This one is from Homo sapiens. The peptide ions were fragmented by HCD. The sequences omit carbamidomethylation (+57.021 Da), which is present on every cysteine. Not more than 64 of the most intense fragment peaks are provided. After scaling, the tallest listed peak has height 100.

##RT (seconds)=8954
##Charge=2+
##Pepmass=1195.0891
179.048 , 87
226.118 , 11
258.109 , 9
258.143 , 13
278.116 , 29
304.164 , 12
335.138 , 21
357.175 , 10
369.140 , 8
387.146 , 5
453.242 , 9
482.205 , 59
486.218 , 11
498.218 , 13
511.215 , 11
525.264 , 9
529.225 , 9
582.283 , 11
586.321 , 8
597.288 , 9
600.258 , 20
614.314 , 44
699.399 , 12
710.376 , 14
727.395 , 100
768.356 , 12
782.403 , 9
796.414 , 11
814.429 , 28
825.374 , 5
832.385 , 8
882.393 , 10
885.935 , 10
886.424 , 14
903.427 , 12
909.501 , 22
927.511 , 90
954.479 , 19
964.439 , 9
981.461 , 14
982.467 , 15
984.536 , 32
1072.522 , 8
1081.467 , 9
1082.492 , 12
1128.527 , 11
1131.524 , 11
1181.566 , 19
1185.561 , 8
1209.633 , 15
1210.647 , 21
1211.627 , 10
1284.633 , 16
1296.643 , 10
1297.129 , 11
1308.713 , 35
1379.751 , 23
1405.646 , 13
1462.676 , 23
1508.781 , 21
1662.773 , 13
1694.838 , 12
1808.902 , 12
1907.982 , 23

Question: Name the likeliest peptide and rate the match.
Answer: KEEQVISLGPQVAEGENVFGVC, probability 99%

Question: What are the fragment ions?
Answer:
mz,ion
179.048,y1
278.116,y2
335.138,y3
482.205,y4
1081.467,y10
1405.646,y13
1462.676,y14
1662.773,y16
258.143,b2
614.314,b5
727.395,b6
814.429,b7
927.511,b8
984.536,b9
1209.633,b11
1308.713,b12
1379.751,b13
1508.781,b14
1694.838,b16
1808.902,b17
1907.982,b18
954.479,b18++
498.218,b4-NH3
597.288,b5-NH3
710.376,b6-NH3
796.414,b7-H2O
909.501,b8-H2O
586.321,a5
699.399,a6
226.118,internal-PQ
258.109,internal-EQ
304.164,internal-VFG
357.175,internal-EQV
486.218,internal-EEQV
525.264,internal-PQVAE
582.283,internal-PQVAEG
1210.647,b11 isotope

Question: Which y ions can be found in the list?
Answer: y1, y2, y3, y4, y10, y13, y14 and y16.

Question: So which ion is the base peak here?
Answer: At m/z 727.395: b6, corresponding to the first 6 residues (KEEQVI), charge 1+.